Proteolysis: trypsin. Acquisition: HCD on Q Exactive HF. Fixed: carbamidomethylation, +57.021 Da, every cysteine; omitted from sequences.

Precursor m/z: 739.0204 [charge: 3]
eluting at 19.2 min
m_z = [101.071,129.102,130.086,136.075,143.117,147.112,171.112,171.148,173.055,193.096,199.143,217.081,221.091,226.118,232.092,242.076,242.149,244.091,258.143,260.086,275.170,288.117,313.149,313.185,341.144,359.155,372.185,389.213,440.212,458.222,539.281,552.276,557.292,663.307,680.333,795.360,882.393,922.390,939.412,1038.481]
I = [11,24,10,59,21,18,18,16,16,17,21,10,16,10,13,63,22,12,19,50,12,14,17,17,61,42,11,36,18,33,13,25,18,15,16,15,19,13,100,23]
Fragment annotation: imm(Q) at 101.071; y(1)-H2O+ at 129.102; y(1)-NH3+ at 130.086; imm(Y) at 136.075; internal-LG-CO at 143.117; y(1)+ at 147.112; internal-LG at 171.112; internal-VV-CO at 171.148; b(2)+ at 173.055; internal-GY-CO at 193.096; internal-VV at 199.143; internal-TD at 217.081; internal-GY at 221.091; a(3)+ at 232.092; b(3)-H2O+ at 242.076; internal-DQ at 244.091; y(2)-NH3+ at 258.143; b(3)+ at 260.086; y(2)+ at 275.170; internal-TDA at 288.117; b(4)-H2O+ at 341.144; b(4)+ at 359.155; y(3)-NH3+ at 372.185; y(3)+ at 389.213; b(5)-H2O+ at 440.212; b(5)+ at 458.222; b(6)-H2O+ at 539.281; y(4)+ at 552.276; b(6)+ at 557.292; y(5)+ at 680.333; y(6)+ at 795.360; y(7)+ at 882.393; y(8)-NH3+ at 922.390; y(8)+ at 939.412; y(9)+ at 1038.481
Candidates: {"DGSVVVLGYTDAVGSDQYNQK": "99%"}
Chemical formula: C95H147N25O36; Calculated mass: 2214.0441 Da; Precursor mass error: -2.1 ppm; Cleavages seen: 14 of 20; Neutral mass: 2214.039 Da; Residues the ladder does not order: D1-G2, L7-A12